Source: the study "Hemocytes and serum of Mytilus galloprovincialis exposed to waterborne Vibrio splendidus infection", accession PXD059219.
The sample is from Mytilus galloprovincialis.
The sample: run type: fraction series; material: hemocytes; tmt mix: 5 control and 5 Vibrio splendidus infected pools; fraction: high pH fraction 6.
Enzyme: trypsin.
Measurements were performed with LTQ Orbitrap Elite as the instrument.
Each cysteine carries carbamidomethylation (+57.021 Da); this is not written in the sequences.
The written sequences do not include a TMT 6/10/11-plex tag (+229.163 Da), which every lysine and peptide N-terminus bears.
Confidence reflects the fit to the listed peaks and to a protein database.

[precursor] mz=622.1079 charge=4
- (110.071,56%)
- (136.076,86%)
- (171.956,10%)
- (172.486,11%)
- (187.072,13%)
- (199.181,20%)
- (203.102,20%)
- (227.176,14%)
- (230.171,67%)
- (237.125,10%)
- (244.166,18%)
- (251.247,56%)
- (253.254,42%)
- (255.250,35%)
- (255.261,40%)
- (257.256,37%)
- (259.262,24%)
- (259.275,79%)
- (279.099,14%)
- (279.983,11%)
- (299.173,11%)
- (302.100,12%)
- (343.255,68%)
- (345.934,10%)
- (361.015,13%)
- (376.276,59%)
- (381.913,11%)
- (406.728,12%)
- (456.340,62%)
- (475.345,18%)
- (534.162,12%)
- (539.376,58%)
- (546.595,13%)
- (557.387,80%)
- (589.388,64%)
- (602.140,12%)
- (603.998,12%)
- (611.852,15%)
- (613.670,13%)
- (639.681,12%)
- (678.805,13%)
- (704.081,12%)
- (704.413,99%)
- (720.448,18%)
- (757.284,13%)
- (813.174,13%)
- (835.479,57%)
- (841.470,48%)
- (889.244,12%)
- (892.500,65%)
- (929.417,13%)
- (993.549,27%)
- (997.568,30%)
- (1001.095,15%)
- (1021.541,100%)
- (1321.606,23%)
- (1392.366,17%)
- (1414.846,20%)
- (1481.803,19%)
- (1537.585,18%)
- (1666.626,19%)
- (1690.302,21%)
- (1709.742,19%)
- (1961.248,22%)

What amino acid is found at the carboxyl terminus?
Lysine (K)

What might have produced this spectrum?
IITYDGELLLQGVHDNVK (99%)

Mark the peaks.
376.276 = y1 | 475.345 = y2 | 589.388 = y3 | 704.413 = y4 | 841.470 = y5 | 997.568 = y7 | 343.255 = b1 | 456.340 = b2 | 557.387 = b3 | 720.448 = b4 | 835.479 = b5 | 892.500 = b6 | 1021.541 = b7 | 539.376 = b3-H2O | 993.549 = a7 | 187.072 = internal GE | 199.181 = internal LL-CO | 227.176 = internal LL | 279.099 = internal YD | 299.173 = internal LQG | 302.100 = internal DGE | 110.071 = imm(H) | 136.076 = imm(Y) | 230.171 = tag ion